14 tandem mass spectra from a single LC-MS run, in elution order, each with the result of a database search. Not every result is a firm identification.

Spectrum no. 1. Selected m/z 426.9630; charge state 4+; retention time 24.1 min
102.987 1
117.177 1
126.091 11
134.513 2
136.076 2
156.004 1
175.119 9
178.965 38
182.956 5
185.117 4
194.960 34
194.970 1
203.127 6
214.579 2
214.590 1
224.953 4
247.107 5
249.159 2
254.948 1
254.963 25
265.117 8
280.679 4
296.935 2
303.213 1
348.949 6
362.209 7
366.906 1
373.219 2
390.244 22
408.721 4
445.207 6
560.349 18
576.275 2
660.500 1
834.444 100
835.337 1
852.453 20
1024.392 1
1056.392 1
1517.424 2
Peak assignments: nothing assigned
Proposed peptide: unidentified

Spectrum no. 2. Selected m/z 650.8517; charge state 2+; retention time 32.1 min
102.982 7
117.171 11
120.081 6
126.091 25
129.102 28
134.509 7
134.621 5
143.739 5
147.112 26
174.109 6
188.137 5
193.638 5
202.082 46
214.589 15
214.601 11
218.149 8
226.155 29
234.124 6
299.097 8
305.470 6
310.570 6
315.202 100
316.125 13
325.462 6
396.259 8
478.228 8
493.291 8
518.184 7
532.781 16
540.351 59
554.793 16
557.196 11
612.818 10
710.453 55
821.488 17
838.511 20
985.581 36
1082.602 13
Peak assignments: 315.202: y3 | 540.351: y5 | 710.453: y6 | 202.082: b2 | 985.581: y8 | 226.155: internal-PK | 129.102: y1-H2O | 147.112: y1 | 126.091: immonium K(ac)-NH3 | 838.511: y7 | 821.488: y7-NH3 | 316.125: b3 | 1082.602: y9-NH3 | 299.097: b3-NH3 | 396.259: internal-K(+42.01)PK | 493.291: y8^2 | 218.149: y2 | 120.081: immonium F
Proposed peptide: SNNFQK(+42.01)PKPAK [99%]
Intensity explained: 75%
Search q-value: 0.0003
Residues whose order the peaks leave open: S1-N2, P7-K8

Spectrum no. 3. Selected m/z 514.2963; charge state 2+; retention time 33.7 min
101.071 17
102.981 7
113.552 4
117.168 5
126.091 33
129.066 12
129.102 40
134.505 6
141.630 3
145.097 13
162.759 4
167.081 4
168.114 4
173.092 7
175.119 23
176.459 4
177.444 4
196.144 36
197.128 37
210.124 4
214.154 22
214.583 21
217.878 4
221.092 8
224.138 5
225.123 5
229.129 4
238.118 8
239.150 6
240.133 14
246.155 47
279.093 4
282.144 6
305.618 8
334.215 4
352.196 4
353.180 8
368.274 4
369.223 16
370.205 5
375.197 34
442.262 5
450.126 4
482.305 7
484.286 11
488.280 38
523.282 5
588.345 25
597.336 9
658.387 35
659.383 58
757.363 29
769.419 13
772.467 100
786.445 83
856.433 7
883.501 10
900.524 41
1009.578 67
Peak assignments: 786.445: y6 | 246.155: y2 | 488.280: y4 | 658.387: y5 | 375.197: y3 | 126.091: immonium K(ac)-NH3 | 175.119: y1 | 214.154: a2 | 101.071: a1 | 769.419: y6-NH3 | 353.180: b3-NH3 | 370.205: b3 | 225.123: b2-NH3 | 224.138: b2-H2O | 523.282: b4-NH3 | 352.196: b3-H2O | 229.129: y2-NH3
Proposed peptide: QIQK(+42.01)LEAR [50%]; or QLQK(+42.01)LEAR [50%]
Mass alone cannot separate the I and L versions.

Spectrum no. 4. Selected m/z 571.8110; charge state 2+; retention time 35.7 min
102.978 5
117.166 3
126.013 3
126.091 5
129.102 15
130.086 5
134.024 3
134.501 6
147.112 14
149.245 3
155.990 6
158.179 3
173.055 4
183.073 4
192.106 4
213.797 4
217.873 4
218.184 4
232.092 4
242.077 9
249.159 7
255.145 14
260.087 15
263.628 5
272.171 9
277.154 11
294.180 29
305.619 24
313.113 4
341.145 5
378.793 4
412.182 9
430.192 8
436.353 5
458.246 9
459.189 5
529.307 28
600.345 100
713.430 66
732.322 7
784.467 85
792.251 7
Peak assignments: 600.345: y5 | 784.467: y7 | 713.430: y6 | 529.307: y4 | 260.087: b3 | 255.145: y2-NH3 | 272.171: y2 | 412.182: b5-H2O | 242.077: b3-H2O | 430.192: b5 | 126.091: immonium K(ac)-NH3 | 341.145: b4-H2O | 173.055: b2 | 232.092: a3
Proposed peptide: DGSVAIASK(+42.01)PR [99%]
Intensity explained: 64%
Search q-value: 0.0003
Residues whose order the peaks leave open: D1-G2, S8-K9, P10-R11

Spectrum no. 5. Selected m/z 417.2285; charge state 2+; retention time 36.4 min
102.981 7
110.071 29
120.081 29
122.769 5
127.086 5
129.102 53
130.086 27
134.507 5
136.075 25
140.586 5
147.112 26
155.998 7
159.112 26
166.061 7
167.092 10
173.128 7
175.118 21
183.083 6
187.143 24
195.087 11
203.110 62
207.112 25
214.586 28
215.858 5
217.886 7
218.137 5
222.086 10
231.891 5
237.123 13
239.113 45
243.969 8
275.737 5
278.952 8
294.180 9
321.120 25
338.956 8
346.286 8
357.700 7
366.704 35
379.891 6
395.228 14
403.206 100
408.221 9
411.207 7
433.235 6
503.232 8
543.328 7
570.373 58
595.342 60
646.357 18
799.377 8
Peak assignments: 595.342: y5 | 129.102: y1-H2O | 239.113: b2 | 366.704: y6^2 | 110.071: immonium H | 120.081: immonium F | 130.086: y1-NH3 | 147.112: y1 | 395.228: y3 | 294.180: y2 | 408.221: precursor-H2O^2 | 357.700: y6-H2O^2
Proposed peptide: THSITFK [80%]

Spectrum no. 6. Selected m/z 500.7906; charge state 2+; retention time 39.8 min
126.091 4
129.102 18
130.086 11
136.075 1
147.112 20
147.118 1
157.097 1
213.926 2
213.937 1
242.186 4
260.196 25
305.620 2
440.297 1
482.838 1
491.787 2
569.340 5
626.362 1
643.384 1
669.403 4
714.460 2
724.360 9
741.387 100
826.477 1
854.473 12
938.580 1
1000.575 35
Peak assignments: 741.387: b6 | 1000.575: precursor | 260.196: y2 | 147.112: y1 | 129.102: y1-H2O | 854.473: b7 | 130.086: y1-NH3 | 724.360: b6-NH3 | 569.340: b4 | 242.186: y2-H2O | 126.091: immonium K(ac)-NH3 | 491.787: precursor-H2O^2 | 440.297: b3 | 826.477: a7 | 626.362: b5
Proposed peptide: RK(+42.01)LEGDLK [90%]
Intensity explained: 93%
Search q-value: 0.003
Residues whose order the peaks leave open: R1-L3

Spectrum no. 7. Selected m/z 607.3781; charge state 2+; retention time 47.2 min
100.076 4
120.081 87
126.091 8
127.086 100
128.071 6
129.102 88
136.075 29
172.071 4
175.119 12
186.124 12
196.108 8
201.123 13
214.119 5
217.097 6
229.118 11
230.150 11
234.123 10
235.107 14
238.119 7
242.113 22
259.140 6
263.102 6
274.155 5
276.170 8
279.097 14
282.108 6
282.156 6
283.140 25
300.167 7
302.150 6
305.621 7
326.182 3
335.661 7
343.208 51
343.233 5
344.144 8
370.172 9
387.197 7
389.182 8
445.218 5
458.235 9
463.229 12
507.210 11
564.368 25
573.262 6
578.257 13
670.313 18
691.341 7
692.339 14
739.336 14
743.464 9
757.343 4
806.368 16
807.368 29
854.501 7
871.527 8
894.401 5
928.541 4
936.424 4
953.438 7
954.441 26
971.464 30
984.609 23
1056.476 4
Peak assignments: 129.102: y1-H2O | 984.609: y8 | 230.150: b2 | 743.464: y6 | 871.527: y7 | 126.091: immonium K(ac)-NH3 | 854.501: y7-NH3 | 343.233: b3
Proposed peptide: TKIQLEAK(+42.01)IK [50%]

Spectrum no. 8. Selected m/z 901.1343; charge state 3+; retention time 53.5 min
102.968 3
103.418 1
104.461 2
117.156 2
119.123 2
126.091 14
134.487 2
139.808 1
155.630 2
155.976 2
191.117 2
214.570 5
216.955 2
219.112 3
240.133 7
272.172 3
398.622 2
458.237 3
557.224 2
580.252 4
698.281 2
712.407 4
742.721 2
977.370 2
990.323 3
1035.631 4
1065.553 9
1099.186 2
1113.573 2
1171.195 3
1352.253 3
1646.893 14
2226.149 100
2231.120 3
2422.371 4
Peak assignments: 2226.149: y20 | 126.091: immonium K(ac)-NH3 | 1646.893: y15 | 580.252: internal-PPC(+57.02)PQ | 712.407: y7 | 1035.631: y10 | 219.112: b2 | 272.172: y2 | 458.237: b4-H2O | 1113.573: y20^2 | 191.117: a2
Proposed peptide: AFSK(+42.01)PPC(+57.02)PQPPC(+57.02)KEPILAAQAVPR [90%]
Intensity explained: 69%
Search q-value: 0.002
Residues whose order the peaks leave open: A1-F2, S3-K4, P5-Q9, P10-E14, P15-L17, A18-V22, P23-R24

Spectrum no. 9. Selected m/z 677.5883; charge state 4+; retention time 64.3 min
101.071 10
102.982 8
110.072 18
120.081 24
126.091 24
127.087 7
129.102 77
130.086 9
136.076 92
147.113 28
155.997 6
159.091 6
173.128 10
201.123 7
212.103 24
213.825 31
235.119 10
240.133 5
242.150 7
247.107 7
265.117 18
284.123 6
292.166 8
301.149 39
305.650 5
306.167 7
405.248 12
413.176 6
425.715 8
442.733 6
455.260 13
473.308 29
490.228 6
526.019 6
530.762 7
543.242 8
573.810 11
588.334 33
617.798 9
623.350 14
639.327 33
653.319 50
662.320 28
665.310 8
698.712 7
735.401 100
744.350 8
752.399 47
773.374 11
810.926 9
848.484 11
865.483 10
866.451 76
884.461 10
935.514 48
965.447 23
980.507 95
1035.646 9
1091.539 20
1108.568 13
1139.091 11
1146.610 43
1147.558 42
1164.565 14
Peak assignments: 980.507: y8 | 136.076: immonium Y | 129.102: y1-H2O | 653.319: b12-H2O^2 | 752.399: y6 | 1147.558: b10-H2O | 301.149: b3 | 147.113: y1 | 662.320: b12^2 | 126.091: immonium K(ac)-NH3 | 965.447: b8 | 1091.539: y9-NH3 | 110.072: immonium H | 623.350: y5 | 1108.568: y9 | 865.483: y7 | 101.071: immonium Q | 130.086: y1-NH3 | 617.798: b11-H2O^2 | 665.310: internal-PHEMK(+42.01) | 284.123: b3-NH3
Proposed peptide: KGDPHEMK(+42.01)VTSAYLQDIENAYKK [80%]; or K(+42.01)GDPHEMKVTSAYLQDIENAYKK [10%]
The site of the modification is ambiguous.

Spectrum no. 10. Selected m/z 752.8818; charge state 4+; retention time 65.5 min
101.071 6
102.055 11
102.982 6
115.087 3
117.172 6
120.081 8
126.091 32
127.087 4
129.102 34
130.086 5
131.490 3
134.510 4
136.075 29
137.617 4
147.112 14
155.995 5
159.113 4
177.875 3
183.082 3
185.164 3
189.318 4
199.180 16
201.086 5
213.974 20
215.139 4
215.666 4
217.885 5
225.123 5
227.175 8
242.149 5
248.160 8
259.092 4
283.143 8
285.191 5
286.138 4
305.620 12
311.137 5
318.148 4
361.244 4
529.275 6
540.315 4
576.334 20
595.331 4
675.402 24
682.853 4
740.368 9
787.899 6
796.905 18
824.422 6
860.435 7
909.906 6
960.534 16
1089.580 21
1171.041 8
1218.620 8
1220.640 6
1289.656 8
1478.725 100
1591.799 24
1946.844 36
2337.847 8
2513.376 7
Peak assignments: 1478.725: b13 | 129.102: y1-H2O | 126.091: immonium K(ac)-NH3 | 1591.799: b14 | 675.402: y6 | 1089.580: y9 | 576.334: y5 | 960.534: y8 | 147.112: y1 | 102.055: immonium E | 248.160: y2 | 1289.656: y11 | 1218.620: y10 | 860.435: b15^2 | 787.899: b14-NH3^2 | 101.071: immonium Q | 130.086: y1-NH3 | 361.244: y3
Proposed peptide: KALQEAHQQTLDDLQAEEDK(+42.01)VNTLTK [90%]
Intensity explained: 51%
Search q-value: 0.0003
Residues whose order the peaks leave open: K1-D13, D19-K20, N22-T23

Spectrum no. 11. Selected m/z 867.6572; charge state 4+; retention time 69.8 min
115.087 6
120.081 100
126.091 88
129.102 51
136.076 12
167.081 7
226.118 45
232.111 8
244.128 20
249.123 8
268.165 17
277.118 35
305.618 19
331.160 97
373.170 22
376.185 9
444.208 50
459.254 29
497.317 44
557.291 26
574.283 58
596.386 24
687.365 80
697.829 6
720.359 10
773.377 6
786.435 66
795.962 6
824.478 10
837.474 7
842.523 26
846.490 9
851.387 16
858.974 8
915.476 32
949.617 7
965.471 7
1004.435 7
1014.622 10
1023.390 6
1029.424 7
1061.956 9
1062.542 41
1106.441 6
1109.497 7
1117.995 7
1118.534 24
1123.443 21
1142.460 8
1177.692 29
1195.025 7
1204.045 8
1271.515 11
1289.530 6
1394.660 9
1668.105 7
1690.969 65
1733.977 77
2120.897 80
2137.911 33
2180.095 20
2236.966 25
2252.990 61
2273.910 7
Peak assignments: 120.081: immonium F | 331.160: y3 | 126.091: immonium K(ac)-NH3 | 2120.897: b18-H2O | 687.365: y6 | 786.435: y7 | 574.283: y5 | 226.118: internal-PQ | 1062.542: y9 | 277.118: internal-FE | 915.476: y8 | 459.254: y4 | 1123.443: b10-H2O | 2180.095: y18 | 244.128: internal-DK | 268.165: internal-PK(+42.01) | 136.076: immonium Y | 1271.515: b11-NH3 | 376.185: internal-FEV | 249.123: internal-TF | 232.111: a2 | 1195.025: b20-NH3^2 | 1023.390: b9-NH3
Proposed peptide: QMYGKGEMDTFPTFKFDDPK(+42.01)FEVIDKPQS [75%]; or QMYGKGEMDTFPTFK(+42.01)FDDPKFEVIDKPQS [15%]
The site of the modification is ambiguous.

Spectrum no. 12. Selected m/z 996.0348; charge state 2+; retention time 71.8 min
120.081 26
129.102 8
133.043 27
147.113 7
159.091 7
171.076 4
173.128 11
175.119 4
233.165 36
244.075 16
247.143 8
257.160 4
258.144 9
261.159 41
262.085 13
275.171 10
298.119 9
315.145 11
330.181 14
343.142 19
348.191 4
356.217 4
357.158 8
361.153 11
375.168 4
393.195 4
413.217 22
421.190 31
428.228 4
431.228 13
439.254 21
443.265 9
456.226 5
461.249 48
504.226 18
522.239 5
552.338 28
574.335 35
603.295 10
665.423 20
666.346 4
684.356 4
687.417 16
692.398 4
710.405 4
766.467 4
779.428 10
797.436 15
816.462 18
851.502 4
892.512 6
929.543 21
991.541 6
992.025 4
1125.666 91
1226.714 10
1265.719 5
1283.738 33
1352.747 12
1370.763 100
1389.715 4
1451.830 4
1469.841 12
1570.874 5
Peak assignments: 1370.763: y12 | 1125.666: y9 | 461.249: y3 | 261.159: b2 | 233.165: a2 | 574.335: y4 | 1283.738: y11 | 421.190: b3 | 552.338: internal-PVIEI | 133.043: immonium C(cam) | 120.081: immonium F | 929.543: y7 | 439.254: internal-PVIE | 665.423: internal-PVIEII | 343.142: internal-C(+57.02)TV-H2O | 504.226: b4-H2O | 816.462: y6 | 244.075: internal-C(+57.02)T-H2O | 687.417: y5 | 262.085: internal-C(+57.02)T | 1469.841: y13 | 1352.747: y12-H2O | 315.145: internal-WQ | 361.153: internal-C(+57.02)TV | 275.171: y2 | 603.295: b5-H2O | 1226.714: y10 | 258.144: y2-NH3 | 129.102: y1-H2O | 357.158: internal-LC(+57.02)T-H2O | 159.091: immonium W | 147.113: y1 | 522.239: b4 | 1265.719: y11-H2O | 1570.874: y14 | 375.168: internal-LC(+57.02)T | 1451.830: y13-H2O | 356.217: internal-IEI | 393.195: a3 | 257.160: y2-H2O | 428.228: internal-IWQ
Proposed peptide: FLC(+57.02)TVSGTPVIEIIWQK [99%]
Intensity explained: 83%
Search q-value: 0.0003
Residues whose order the peaks leave open: F1-L2, P9-V10

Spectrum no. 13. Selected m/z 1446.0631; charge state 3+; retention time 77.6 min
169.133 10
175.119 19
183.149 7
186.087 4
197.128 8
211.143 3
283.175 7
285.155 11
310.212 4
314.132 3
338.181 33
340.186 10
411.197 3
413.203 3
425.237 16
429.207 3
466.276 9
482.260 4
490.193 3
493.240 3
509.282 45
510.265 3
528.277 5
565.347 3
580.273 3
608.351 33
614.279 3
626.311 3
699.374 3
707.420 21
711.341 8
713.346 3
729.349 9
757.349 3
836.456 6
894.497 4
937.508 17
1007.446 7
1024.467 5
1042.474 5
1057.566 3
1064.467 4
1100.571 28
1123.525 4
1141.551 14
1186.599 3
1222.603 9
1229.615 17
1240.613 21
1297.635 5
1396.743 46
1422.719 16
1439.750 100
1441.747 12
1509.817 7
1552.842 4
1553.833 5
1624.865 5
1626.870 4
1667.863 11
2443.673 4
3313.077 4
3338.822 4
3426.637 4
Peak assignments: 338.181: y2 | 1240.613: b13 | 175.119: y1 | 425.237: internal-PVID | 1141.551: b12 | 285.155: b3 | 340.186: internal-PLE | 1222.603: b13-H2O | 729.349: b8 | 711.341: b8-H2O | 1297.635: b14 | 1042.474: b11 | 1024.467: b11-H2O | 528.277: b6 | 1123.525: b12-H2O | 186.087: b2 | 310.212: internal-PVI | 490.193: internal-TC(+57.02)ID | 314.132: internal-PSE | 411.197: b5-H2O | 413.203: internal-PSEV | 510.265: b6-H2O | 429.207: b5
Proposed peptide: NAVGSVSNPSEVVGPITC(+57.02)IDSYGGPVIDLPLEYTEVVK(+42.01)YR [90%]
Intensity explained: 29%
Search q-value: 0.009
Residues whose order the peaks leave open: N1-A2, G4-S5, S7-N8, P9-E11, P15-K38

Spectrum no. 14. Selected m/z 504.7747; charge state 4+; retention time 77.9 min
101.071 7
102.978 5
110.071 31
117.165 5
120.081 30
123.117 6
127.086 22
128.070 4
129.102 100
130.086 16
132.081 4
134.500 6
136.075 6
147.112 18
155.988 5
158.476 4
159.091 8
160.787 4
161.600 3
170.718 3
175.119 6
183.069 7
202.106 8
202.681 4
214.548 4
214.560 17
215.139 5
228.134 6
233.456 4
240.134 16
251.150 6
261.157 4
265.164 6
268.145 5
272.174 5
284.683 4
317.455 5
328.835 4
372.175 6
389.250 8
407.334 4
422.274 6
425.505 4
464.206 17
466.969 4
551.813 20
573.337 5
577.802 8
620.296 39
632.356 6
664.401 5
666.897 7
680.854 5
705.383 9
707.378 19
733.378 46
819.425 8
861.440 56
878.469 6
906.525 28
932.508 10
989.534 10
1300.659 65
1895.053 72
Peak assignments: nothing assigned
Proposed peptide: unknown

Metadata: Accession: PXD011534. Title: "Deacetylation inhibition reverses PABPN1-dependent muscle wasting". The sample derives from Mus musculus. The study asks how reduced PABPN1 levels cause muscle wasting by comparing proteome and acetylome of mouse muscles expressing shRNA against PABPN1 with control muscles. Acetylated peptides were enriched with anti-acetyl-lysine beads and analysed alongside total proteomes. Recorded for this sample: genotype: PABPN1 knockdown (shRNA); extract: acetyl-lysine peptide enrichment. Enzymatic digestion was performed using trypsin. The instrument in this experiment was Q Exactive.